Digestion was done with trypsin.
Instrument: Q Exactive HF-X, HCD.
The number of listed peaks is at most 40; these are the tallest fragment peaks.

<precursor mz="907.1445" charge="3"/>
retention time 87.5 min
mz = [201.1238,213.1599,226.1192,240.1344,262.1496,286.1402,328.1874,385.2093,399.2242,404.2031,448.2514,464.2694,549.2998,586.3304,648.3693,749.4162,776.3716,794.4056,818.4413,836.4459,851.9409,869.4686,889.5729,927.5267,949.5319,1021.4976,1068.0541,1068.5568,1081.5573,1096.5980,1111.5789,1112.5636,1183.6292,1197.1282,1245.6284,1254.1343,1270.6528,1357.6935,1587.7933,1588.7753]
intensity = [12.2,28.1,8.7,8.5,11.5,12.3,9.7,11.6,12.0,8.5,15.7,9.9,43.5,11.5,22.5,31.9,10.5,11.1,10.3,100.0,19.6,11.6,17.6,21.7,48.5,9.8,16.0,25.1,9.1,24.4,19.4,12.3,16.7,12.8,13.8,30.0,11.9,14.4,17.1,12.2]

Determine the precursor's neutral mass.
The calculation (m/z − 1.00728) × 3 returns 2718.412 Da.

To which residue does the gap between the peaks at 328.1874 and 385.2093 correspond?
The residue matching the gap of 57.0219 is glycine (G), residue mass 57.0215.

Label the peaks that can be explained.
y2 at 262.1496, y4 at 448.2514, y5 at 549.2998, y6 at 648.3693, y7 at 749.4162, y8 at 836.4459, y9 at 949.5319, y10 at 1096.5980, y11 at 1183.6292, y12 at 1270.6528, y13 at 1357.6935, y15 at 1587.7933, y15 2+ at 794.4056, y20 2+ at 1068.0541, y21 2+ at 1111.5789, y24 2+ at 1254.1343, b2 at 213.1599, b3 at 328.1874, b4 at 385.2093, y8-H2O at 818.4413, y24-NH3 2+ at 1245.6284, internal LS at 201.1238, internal DGL at 286.1402, y20 2+ iso1 at 1068.5568

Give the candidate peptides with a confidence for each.
IVDGLSPLSHLTESSSFLSTVTSVSR (almost certain, 99%)

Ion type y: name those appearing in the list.
y2, y4, y5, y6, y7, y8, y9, y10, y11, y12, y13, y15, y20, y21 and y24.

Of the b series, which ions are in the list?
b2, b3 and b4.

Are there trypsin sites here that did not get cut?
Count: 0.